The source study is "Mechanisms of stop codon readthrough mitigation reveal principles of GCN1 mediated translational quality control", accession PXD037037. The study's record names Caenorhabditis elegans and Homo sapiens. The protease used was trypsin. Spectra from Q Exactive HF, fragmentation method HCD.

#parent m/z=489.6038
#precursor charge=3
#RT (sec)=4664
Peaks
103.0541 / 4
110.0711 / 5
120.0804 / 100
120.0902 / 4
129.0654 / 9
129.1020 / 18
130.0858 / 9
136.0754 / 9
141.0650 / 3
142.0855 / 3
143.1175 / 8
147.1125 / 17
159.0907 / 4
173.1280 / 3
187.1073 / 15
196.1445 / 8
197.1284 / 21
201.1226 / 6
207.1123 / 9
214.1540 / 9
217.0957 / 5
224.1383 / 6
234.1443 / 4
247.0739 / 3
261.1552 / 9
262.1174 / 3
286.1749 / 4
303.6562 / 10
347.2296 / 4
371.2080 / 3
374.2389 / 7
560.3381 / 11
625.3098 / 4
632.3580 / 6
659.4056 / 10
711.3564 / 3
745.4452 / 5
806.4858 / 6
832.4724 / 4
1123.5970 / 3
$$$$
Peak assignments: [(147.1125, "y(1) +K"), (261.1552, "y(2) +N"), (374.2389, "y(3) +L"), (560.3381, "y(4) +K[Carboxymethyl]"), (659.4056, "y(5) +V"), (129.1020, "y(1)-H2O"), (130.0858, "y(1)-NH3"), (224.1383, "b(2)-H2O"), (371.2080, "b(3)-H2O"), (214.1540, "a(2)"), (262.1174, "internal FN"), (286.1749, "internal VK[Carboxymethyl]"), (120.0804, "immonium F")]
Possible peptides: {"QIFNGTFVK[Carboxymethyl]LNK": "75%"}